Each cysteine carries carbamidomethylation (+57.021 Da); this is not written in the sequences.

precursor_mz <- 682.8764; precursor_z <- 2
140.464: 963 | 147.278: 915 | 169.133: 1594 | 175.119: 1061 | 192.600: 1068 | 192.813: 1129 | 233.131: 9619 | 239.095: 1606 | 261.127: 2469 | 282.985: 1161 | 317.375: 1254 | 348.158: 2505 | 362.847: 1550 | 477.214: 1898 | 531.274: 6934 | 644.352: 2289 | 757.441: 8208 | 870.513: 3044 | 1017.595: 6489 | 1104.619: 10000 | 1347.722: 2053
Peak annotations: 1104.619 [y9]; 233.131 [a2]; 757.441 [y6]; 531.274 [y4]; 1017.595 [y8]; 870.513 [y7]; 348.158 [b3]; 261.127 [b2]; 644.352 [y5]; 477.214 [b4-H2O]; 175.119 [y1]
Peptide matches:
- M[Oxidation]ISFLILPMQR (85%)
- M[Oxidation]LSFLILPMQR (15%)
Modified residues: oxidation on M1
Monoisotopic mass: 1363.7356 Da
Precursor mass error: +1.9 ppm
Cleavages seen: 7 of 10
Measured neutral mass: 1363.738 Da
Stretches of unproven order: M1-I2, P8-Q10

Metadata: Sample origin: Homo sapiens. The method of fragmentation was HCD.